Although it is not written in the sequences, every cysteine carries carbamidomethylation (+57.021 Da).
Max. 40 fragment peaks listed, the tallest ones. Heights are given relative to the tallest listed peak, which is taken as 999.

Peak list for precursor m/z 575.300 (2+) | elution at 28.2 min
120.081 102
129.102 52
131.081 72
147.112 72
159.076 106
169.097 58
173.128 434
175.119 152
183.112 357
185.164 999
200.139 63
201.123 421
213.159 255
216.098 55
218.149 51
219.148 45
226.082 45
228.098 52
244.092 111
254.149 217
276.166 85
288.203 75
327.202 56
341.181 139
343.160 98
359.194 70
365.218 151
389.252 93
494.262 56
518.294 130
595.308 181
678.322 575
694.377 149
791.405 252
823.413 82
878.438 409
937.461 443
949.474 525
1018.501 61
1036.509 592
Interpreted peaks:
- y1, 175.12
- y2, 276.17
- y3, 389.25
- y4, 518.29
- y5, 678.32
- y6, 791.41
- y7, 878.44
- y8, 949.47
- y9, 1036.51
- b2, 201.12
- b4, 359.19
- y9-H2O, 1018.50
- b2-H2O, 183.11
- b3-H2O, 254.15
- b4-H2O, 341.18
- a2, 173.13
- int SA-CO, 131.08
- int SA, 159.08
Ranking: {"ISASICELTR": "confident"}
Modifications: only the fixed ones | Formula: C47H84N14O17S | Explained intensity: 59% | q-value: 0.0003 | Stretches of unproven order: none

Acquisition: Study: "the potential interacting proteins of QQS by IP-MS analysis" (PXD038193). Species sampled: Arabidopsis thaliana. Sample conditions: material: anthers; time: flower stage 12-15; genotype: wild type; extract: anti-FLAG immunoprecipitation. enzyme=trypsin. Acquisition details: instrument LTQ, fragmentation HCD.